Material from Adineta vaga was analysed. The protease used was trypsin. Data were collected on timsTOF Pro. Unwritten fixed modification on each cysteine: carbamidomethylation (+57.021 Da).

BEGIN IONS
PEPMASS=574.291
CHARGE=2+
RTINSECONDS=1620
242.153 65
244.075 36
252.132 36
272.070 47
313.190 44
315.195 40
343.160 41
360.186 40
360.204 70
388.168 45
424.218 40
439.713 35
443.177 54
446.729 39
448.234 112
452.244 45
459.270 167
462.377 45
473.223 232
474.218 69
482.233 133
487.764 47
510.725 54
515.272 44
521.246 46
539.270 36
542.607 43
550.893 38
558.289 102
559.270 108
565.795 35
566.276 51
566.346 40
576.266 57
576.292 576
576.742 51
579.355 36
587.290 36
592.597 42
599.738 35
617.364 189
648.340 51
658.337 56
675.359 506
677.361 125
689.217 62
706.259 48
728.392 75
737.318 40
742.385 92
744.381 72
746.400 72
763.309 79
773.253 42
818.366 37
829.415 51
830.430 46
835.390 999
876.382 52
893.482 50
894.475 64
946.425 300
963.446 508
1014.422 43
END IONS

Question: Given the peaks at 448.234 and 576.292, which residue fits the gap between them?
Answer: The distance between the peaks is 128.058, which fits the residue mass of glutamine (Q), 128.059.

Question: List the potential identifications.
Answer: ALQCVQCLR (almost certain)

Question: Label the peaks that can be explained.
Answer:
313.190 b3
388.168 int. QCV
448.234 y3
473.223 b4
482.233 y7 2+
559.270 y4-NH3
576.292 y4
658.337 y5-NH3
675.359 y5
818.366 y6-NH3
835.390 y6
946.425 y7-NH3
963.446 y7

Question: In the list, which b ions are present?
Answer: b3 and b4.

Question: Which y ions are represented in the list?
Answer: y3, y4, y5, y6 and y7.